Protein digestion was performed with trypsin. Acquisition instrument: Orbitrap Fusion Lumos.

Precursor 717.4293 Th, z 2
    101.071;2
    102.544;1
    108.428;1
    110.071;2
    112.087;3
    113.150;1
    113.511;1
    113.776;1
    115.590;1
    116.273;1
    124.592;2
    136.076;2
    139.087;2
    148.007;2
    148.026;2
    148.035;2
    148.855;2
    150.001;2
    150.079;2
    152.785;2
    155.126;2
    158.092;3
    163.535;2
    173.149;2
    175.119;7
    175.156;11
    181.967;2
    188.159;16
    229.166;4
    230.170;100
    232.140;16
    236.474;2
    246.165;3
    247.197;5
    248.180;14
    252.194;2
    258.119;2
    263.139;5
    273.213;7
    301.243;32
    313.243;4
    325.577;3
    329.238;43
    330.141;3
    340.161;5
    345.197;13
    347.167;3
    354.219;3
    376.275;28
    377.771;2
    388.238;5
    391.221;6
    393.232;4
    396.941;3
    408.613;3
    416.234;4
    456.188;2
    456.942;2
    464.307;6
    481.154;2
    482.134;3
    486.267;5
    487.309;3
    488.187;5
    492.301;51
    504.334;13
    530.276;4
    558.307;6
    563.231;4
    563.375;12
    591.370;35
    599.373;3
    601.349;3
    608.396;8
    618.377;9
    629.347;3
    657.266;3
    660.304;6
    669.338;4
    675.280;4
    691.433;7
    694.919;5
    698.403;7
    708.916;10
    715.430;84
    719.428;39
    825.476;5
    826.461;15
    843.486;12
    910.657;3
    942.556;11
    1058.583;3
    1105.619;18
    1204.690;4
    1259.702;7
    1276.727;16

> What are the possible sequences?
[TMT6plex]-VYVQPNQK[TMT6plex] (confidence 99%)

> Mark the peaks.
230.17 (tag ion) | 715.43 (y4) | 492.30 (b2) | 329.24 (b1) | 719.43 (b4) | 591.37 (b3) | 301.24 (a1) | 376.28 (y1) | 1105.62 (y7) | 826.46 (y5-NH3) | 504.33 (y2) | 563.38 (a3) | 843.49 (y5) | 942.56 (y6) | 708.92 (p-NH3²⁺) | 618.38 (y3) | 698.40 (y4-NH3) | 691.43 (a4) | 464.31 (a2) | 340.16 (QPN internal) | 263.14 (YV internal) | 1058.58 (b7) | 601.35 (y3-NH3) | 487.31 (y2-NH3) | 136.08 (imm Y) | 101.07 (imm Q)

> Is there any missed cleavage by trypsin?
Zero.

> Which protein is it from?
Glutamyl aminopeptidase (Enpep, P16406), residues 301 to 308.